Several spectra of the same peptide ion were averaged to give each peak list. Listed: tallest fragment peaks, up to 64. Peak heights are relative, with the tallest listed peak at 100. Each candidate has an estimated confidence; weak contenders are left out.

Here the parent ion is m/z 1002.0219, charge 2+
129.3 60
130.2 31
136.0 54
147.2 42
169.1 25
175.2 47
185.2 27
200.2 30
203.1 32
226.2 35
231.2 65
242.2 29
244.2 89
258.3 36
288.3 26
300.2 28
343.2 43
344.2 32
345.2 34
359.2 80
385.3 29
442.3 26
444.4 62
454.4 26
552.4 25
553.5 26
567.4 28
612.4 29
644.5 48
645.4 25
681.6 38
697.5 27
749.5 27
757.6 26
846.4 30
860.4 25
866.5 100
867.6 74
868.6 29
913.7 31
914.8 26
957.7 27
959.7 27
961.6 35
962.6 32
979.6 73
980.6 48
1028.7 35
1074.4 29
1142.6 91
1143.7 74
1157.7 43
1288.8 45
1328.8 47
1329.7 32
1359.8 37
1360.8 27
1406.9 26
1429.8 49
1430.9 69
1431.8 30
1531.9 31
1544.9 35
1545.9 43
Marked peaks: 147.2 [y1] | 244.2 [y2] | 343.2 [y3] | 444.4 [y4] | 644.5 [y6] | 757.6 [y7] | 913.7 [y9] | 1028.7 [y10] | 1157.7 [y11] | 1288.8 [y12] | 1359.8 [y13] | 1430.9 [y14] | 1531.9 [y15] | 231.2 [b2] | 359.2 [b3] | 846.4 [b8] | 226.2 [y2-H2O] | 454.4 [b4-H2O] | 697.5 [b7-H2O] | 203.1 [a2] | 645.4 [y6 M+1] | 1360.8 [y13 M+1] | 1431.8 [y14 M+1]
Candidates, best first: {"TEQITAAMEN(deam)GVLTVTVPK": "firm"}
Modified residues: deamidation on N10; Calculated mass: 2002.0293 Da; Residues the ladder does not order: T1-E2, G11-V12, T14-V15

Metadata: Sample: Zea mays. The spectra were recorded with HCD fragmentation. Fragment m/z values are accurate only to about 0.5.